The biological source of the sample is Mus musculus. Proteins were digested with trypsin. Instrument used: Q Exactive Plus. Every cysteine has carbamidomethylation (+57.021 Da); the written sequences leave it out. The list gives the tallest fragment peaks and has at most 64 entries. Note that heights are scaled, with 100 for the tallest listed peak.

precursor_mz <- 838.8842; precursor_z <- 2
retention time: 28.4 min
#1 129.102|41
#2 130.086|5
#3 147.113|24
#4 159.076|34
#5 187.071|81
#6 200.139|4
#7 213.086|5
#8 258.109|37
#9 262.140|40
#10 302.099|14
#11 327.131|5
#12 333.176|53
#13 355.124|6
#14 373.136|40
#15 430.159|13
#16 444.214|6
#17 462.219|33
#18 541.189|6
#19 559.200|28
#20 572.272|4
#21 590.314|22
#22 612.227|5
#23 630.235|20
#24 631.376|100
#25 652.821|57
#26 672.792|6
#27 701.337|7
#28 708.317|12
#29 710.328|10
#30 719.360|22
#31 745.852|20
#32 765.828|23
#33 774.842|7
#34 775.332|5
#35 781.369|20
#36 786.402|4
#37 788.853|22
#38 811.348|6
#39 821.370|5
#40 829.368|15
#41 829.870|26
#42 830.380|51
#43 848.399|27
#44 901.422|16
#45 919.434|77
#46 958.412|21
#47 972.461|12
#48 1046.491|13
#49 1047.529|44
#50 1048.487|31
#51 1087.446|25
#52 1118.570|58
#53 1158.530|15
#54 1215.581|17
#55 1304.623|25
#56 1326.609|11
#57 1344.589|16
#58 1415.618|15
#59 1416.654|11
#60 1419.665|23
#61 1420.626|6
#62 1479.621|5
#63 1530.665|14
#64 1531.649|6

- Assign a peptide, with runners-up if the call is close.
  * DAADGEAKAEEKEADK - 0.99

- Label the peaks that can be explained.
  y1-H2O: 129.102
y1-NH3: 130.086
y1: 147.113
a2: 159.076
b2: 187.071
int. AK: 200.139
b3: 258.109
y2: 262.140
int. DGE: 302.099
y3: 333.176
b4-H2O: 355.124
b4: 373.136
b5: 430.159
y4-H2O: 444.214
y4: 462.219
b6-H2O: 541.189
b6: 559.200
y5: 590.314
b7-H2O: 612.227
b7: 630.235
y12++: 652.821
b13++: 672.792
b14++: 708.317
y13++: 710.328
y6: 719.360
y14++: 745.852
b15++: 765.828
y15++: 781.369
b9-H2O: 811.348
b9: 829.368
prec-H2O++: 829.870
prec-NH3++: 830.380
y7: 848.399
y8-H2O: 901.422
y8: 919.434
b10: 958.412
y9: 1047.529
b11: 1087.446
y10: 1118.570
y12: 1304.623
b13: 1344.589
b14: 1415.618
y13: 1419.665
b15: 1530.665

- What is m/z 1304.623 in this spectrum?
  You are looking at y12 at m/z 1304.623, which corresponds to the last 12 residues (GEAKAEEKEADK), charge 1+.

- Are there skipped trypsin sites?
  2 left uncut: after K8 and K12.